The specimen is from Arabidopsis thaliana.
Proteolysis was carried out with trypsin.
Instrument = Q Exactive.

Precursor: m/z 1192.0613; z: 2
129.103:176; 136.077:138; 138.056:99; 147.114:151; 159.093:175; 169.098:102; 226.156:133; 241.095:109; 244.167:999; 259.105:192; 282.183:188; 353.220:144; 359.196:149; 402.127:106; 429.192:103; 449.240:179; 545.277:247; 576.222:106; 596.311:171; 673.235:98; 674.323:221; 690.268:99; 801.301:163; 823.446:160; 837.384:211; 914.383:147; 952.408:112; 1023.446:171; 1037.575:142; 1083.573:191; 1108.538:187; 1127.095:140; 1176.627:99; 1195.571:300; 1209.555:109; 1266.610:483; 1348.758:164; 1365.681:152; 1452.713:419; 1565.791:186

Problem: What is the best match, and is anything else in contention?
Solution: GNSMWNQLSVASGTLYEWDPK (99%)

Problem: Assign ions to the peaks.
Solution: 129.103 is y1-H2O | 136.077 is immonium Y | 147.114 is y1 | 159.093 is immonium W | 226.156 is y2-H2O | 241.095 is b3-H2O | 244.167 is y2 | 259.105 is b3 | 359.196 is y3 | 429.192 is int WNQ | 545.277 is y4 | 576.222 is b5 | 674.323 is y5 | 690.268 is b6 | 801.301 is b7-NH3 | 837.384 is y6 | 914.383 is b8-NH3 | 1108.538 is y9 | 1195.571 is y10 | 1266.610 is y11 | 1365.681 is y12 | 1452.713 is y13 | 1565.791 is y14